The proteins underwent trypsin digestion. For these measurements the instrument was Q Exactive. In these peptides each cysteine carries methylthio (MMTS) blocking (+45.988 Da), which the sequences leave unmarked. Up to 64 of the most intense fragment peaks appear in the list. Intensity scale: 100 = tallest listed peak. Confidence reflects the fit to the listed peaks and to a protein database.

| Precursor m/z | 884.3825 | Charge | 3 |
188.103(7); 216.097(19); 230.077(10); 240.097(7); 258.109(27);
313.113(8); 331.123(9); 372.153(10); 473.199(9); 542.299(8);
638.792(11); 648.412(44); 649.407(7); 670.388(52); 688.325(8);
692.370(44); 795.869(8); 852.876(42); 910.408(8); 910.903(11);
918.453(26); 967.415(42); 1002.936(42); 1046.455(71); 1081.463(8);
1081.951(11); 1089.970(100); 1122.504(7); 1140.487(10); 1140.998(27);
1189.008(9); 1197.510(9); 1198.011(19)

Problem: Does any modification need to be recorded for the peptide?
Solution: None to report.

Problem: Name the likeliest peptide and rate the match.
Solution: AADNTSSANDNNTVENDESAWNRR
Match probability: 99%

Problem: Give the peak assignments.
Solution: 188.10 (internal NT-CO), 216.10 (internal NT), 230.08 (internal DN), 240.10 (b3-H2O), 258.11 (b3), 313.11 (internal DNT-H2O), 331.12 (internal DNT), 372.15 (b4), 473.20 (b5), 638.79 (y10 2+), 688.33 (y11 2+), 795.87 (y13 2+), 852.88 (y14 2+), 910.41 (y15 2+), 910.90 (y15 2+ iso1), 918.45 (y7), 967.42 (y16 2+), 1002.94 (y17 2+), 1046.46 (y18 2+), 1081.46 (y19-NH3 2+), 1089.97 (y19 2+), 1140.49 (y20 2+), 1141.00 (y20 2+ iso1), 1189.01 (y21-NH3 2+), 1197.51 (y21 2+), 1198.01 (y21 2+ iso1)